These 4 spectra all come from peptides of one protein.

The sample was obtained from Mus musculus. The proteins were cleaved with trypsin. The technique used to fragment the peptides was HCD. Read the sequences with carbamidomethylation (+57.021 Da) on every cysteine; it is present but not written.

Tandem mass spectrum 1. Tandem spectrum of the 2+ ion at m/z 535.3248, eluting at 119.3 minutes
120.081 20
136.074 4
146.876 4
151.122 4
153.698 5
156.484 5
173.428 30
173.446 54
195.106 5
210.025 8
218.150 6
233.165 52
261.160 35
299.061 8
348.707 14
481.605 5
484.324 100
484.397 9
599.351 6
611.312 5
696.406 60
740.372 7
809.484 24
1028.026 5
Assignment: LFLPDPVLR - firm, 99%
Assignments:
y4 484.324
y6 696.406
a2 233.165
b2 261.160
y7 809.484
imm(F) 120.081
y6(2+) 348.707
y5 599.351

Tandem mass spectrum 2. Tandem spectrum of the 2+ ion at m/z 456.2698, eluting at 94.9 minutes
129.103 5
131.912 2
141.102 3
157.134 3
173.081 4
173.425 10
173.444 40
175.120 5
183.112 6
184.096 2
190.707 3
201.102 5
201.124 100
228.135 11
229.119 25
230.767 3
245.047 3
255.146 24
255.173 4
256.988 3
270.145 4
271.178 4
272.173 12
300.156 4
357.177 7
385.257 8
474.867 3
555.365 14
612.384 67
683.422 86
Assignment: DLAGVALPR - firm, 99%
Assignments:
a2 201.124
y7 683.422
y6 612.384
b2 229.119
y2-NH3 255.146
y5 555.365
y2 272.173
internal AGV 228.135
y3 385.257
b4 357.177
y1 175.120
b3 300.156

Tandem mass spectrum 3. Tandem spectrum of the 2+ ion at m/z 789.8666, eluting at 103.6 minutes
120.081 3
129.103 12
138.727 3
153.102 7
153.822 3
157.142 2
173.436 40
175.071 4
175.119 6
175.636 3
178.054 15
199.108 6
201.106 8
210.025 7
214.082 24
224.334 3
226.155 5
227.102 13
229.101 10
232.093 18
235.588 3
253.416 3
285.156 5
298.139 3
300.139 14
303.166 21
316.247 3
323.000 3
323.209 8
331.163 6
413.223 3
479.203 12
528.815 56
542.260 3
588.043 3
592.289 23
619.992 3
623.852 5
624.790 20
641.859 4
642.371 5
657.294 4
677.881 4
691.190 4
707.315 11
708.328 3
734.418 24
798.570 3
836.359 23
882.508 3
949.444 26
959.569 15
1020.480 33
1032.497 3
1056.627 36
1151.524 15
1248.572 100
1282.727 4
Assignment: SSGVPMALEDIGSCR - firm, 99%
Assignments:
y11 1248.572
y9 1020.480
y8 949.444
b3-H2O 214.082
y5 592.289
y7 836.359
a4 303.166
y11(2+) 624.790
b3 232.093
y10 1151.524
internal PMA 300.139
y4 479.203
y6 707.315
internal PM 229.101
internal PM-CO 201.106
y1 175.119
b4 331.163
internal PMALED 657.294
b2 175.071
internal PMAL 413.223

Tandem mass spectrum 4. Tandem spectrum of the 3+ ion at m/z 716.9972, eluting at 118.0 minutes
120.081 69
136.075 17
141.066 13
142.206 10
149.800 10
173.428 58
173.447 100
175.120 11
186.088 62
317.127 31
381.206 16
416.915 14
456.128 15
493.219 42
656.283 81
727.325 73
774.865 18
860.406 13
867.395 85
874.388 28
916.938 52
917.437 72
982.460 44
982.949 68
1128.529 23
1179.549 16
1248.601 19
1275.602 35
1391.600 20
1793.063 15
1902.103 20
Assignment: ANMVWRPDTGFFAYTCGR - firm, 99%
Assignments:
y14(2+) 867.395
y5 656.283
y6 727.325
y15(2+) isotope 917.437
imm(F) 120.081
b2 186.088
y15(2+) 916.938
y16(2+) 982.460
y4 493.219
b11 1275.602
b3 317.127
y7 874.388
b10 1128.529
y12 1391.600
imm(Y) 136.075
y1 175.120

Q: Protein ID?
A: WD repeat-containing protein 90 (Wdr90, Q6ZPG2).